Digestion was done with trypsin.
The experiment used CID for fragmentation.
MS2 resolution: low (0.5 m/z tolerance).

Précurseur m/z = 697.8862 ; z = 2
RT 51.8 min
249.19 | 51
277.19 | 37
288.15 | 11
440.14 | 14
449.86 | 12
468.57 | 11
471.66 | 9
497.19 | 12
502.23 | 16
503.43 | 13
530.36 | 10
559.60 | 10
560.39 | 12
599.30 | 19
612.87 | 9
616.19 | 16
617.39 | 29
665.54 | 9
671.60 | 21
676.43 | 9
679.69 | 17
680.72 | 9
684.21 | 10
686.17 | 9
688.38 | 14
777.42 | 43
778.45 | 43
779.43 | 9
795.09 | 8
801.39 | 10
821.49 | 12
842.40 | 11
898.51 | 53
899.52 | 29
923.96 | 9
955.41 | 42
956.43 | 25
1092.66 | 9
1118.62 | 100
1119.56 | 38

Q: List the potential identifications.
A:
- YIYGPIASTIYK(+6.02) (99%)

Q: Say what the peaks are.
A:
530.36,y4
617.39,y5
688.38,y6
801.39,y7
898.51,y8
449.86,y8++
955.41,y9
1118.62,y10
277.19,b2
440.14,b3
497.19,b4
778.45,b7
599.30,y5-H2O
249.19,a2
779.43,b7 M+1
899.52,y8 M+1
956.43,y9 M+1
1119.56,y10 M+1